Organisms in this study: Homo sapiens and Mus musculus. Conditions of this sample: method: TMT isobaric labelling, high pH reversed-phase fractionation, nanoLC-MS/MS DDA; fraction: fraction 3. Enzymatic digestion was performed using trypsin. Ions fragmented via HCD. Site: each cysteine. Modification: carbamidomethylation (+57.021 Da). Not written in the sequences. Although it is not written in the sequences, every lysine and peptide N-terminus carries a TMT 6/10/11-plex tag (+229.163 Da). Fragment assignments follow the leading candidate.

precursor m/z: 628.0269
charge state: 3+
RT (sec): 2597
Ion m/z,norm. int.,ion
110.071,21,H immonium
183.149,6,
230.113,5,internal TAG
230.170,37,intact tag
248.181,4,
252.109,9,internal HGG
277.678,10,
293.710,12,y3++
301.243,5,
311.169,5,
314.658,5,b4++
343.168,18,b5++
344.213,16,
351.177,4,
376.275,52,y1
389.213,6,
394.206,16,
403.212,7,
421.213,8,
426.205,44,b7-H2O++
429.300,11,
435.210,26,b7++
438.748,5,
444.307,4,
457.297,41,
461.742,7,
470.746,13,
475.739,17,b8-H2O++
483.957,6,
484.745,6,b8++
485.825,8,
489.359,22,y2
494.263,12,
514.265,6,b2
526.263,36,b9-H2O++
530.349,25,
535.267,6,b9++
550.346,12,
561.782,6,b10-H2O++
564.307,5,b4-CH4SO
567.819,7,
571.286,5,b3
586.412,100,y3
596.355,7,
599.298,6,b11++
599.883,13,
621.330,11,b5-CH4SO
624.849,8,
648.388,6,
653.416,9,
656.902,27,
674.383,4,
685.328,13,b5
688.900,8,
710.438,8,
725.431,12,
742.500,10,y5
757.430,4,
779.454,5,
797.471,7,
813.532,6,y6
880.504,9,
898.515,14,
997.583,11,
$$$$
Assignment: M(ox)HGGGPSVTAGVPLK (confidence 0.99)
Error: +2.2 ppm; Share of listed intensity explained: 56%; Cleavages seen: 12 of 14